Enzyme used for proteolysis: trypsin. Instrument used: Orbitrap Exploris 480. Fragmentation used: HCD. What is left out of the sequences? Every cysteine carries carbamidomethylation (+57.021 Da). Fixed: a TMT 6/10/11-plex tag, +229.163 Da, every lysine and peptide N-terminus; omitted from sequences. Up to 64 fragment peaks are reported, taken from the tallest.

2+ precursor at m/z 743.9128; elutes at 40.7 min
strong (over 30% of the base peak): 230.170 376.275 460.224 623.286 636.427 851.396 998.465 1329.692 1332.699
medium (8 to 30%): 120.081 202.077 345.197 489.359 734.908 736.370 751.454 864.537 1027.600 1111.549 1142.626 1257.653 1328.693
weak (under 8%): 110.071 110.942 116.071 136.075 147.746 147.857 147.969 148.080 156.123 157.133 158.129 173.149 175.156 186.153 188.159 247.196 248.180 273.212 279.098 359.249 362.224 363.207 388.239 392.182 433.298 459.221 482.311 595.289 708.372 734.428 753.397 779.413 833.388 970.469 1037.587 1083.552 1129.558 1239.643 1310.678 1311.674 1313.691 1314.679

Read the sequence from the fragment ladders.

The precursor m/z of 743.9128 at charge 2+ translates to a neutral mass of 1485.811 Da.

Start at 19.018 (water plus a proton) and follow the y series from the C-terminus:
y1 376.275: +357.257 = K(+229.16)
y2 489.359: +113.084 = L/I
y3 636.427: +147.068 = F
y4 751.454: +115.027 = D
y5 864.537: +113.083 = L/I
y6 1027.600: +163.063 = Y
y7 1142.626: +115.026 = D
Spacing between the final y ion and MH+: 344.19 = D with the terminal +229.16

From a start of one proton (1.007), the b ions read from the N-terminal end:
b1 345.197: +344.190 = D with the terminal +229.16
b2 460.224: +115.027 = D
b3 623.286: +163.062 = Y
b4 736.370: +113.084 = L/I
b5 851.396: +115.026 = D
b6 998.465: +147.069 = F
b7 1111.549: +113.084 = L/I
What remains between the final b ion and the whole peptide (MH+, less water)? 357.26 = K(+229.16)

The assignment is DDYLDFLK, and calculation gives its mass as 1485.812 Da. Telling L from I takes more than these masses.

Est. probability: 0.99
Assigned peaks: 120.08 Imm-F, 136.08 Imm-Y, 230.17 intact tag, 279.10 int. DY, 345.20 b1, 359.25 y1-NH3, 376.28 y1, 392.18 int. DYL, 460.22 b2, 489.36 y2, 595.29 a3, 623.29 b3, 636.43 y3, 708.37 a4, 734.43 y4-NH3, 734.91 precursor-H2O^2+, 736.37 b4, 751.45 y4, 833.39 b5-H2O, 851.40 b5, 864.54 y5, 970.47 a6, 998.47 b6, 1027.60 y6, 1083.55 a7, 1111.55 b7, 1142.63 y7